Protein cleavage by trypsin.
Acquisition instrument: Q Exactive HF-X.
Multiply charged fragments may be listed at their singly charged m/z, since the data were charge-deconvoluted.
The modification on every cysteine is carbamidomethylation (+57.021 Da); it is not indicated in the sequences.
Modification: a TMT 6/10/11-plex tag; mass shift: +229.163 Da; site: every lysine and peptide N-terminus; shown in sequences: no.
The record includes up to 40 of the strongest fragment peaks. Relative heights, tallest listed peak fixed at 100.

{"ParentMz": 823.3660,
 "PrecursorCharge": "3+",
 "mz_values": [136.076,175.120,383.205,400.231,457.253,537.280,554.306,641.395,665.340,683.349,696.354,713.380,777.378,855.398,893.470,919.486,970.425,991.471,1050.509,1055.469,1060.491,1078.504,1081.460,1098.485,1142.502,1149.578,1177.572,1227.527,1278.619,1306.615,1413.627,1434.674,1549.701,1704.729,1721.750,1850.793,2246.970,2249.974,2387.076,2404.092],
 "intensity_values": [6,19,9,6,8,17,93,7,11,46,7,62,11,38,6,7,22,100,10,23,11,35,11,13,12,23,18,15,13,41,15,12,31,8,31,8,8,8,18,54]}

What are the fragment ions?
175.12: y1 +R; 400.23: y3 +PQ; 457.25: y4 +G; 554.31: y5 +P; 683.35: y6 +E; 855.40: y8 +GD; 970.43: y9 +D; 1098.49: y10 +Q; 1227.53: y11 +E; 1413.63: y13 +SV; 777.38: b4; 1055.47: b6 +YD; 1142.50: b7 +S; 383.21: y3-17; 537.28: y5-17; 665.34: y6-18; 1081.46: y10-17; 713.38: b4-64; 991.47: b6-64; 1078.50: b7-64; 1177.57: b8-64; 1306.62: b9-64; 1434.67: b10-64; 1549.70: b11-64; 1721.75: b13-64; 1850.79: b14-64; 136.08: imm Y

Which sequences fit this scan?
M[Oxidation]REDYDSVEQDGDEPGPQR 99%

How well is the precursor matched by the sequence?
theoretical_mz=823.3660; error=0.0 ppm.

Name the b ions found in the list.
b4, b6 and b7.